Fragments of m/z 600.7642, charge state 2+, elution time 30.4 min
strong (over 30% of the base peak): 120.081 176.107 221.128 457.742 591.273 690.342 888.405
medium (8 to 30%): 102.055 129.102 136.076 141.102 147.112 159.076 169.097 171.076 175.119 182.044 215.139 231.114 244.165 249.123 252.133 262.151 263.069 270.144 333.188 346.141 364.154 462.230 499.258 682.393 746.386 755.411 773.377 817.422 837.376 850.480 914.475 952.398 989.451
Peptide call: FTDM(+15.99)VEESAR (prob. 99%)
Modified residues: oxidation on M4; Molecular formula: C49H77N13O20S; Theoretical neutral mass: 1199.5129 Da; Share of listed intensity explained: 59%; Source protein: Discs large 5, isoform A (Dlg5, Q9VKG8); Organism: Drosophila melanogaster; Observed mass: 1199.514 Da
Explained peaks: 175.119 is y1; 333.188 is y3; 462.230 is y4; 591.273 is y5; 690.342 is y6; 837.376 is y7; 952.398 is y8; 249.123 is b2; 364.154 is b3; 773.377 is y7-CH4SO; 888.405 is y8-CH4SO; 989.451 is y9-CH4SO; 231.114 is b2-H2O; 346.141 is b3-H2O; 221.128 is a2; 159.076 is internal SA; 263.069 is internal DM(+15.99); 102.055 is Imm-E; 120.081 is Imm-F

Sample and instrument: Sample organism: Drosophila melanogaster. The peptides come from proteins digested with trypsin. Mass spectrometer Q Exactive, fragmentation HCD.